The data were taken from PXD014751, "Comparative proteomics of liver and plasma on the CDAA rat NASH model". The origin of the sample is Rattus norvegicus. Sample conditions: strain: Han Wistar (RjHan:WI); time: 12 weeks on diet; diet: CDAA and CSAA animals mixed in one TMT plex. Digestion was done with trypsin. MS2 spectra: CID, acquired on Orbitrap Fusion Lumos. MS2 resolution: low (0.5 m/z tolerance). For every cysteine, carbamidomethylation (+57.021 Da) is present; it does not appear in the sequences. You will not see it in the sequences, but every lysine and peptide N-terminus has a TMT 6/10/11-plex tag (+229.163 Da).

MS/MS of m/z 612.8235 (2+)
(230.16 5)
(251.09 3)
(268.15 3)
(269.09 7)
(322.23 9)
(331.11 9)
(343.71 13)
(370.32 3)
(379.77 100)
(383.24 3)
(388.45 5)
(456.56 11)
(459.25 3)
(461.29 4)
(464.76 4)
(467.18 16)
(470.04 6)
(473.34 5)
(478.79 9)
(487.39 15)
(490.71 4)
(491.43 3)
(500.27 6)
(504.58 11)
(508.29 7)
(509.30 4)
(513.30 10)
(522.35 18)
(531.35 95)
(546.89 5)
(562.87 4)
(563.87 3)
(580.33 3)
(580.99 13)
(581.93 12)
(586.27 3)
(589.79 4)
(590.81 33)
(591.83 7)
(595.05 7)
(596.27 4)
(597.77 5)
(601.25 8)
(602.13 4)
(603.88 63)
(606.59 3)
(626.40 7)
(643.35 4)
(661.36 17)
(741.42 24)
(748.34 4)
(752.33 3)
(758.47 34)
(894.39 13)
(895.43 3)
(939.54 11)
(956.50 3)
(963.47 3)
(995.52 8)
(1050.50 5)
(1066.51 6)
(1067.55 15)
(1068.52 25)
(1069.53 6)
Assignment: TGVRDPTSY
Probability correct: 99%
PTMs: only the fixed ones
Chemical formula: C50[13C]4H86N13[15N]O18
Calculated mass: 1223.6349 Da
Mass error: -2.0 ppm
Bond coverage: 6 of 8
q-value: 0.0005
Protein's organism: Rattus norvegicus
Observed mass: 1223.632 Da
Cleavage: one end was not made by the enzyme
Residues the ladder does not order: G2-V3, P6-T7
Annotation: y2-H2O (251.09), y2 (269.09), b4²⁺ (322.23), b1 (331.11), b5²⁺ (379.77), a3 (459.25), y4 (467.18), b7²⁺ (478.79), b3 (487.39), b8²⁺ (522.35), prec-H2O²⁺ (603.88), b4-NH3 (626.40), b4 (643.35), b5-NH3 (741.42), b5 (758.47), y8 (894.39), y8 isotope (895.43), b7-NH3 (939.54), b7 (956.50)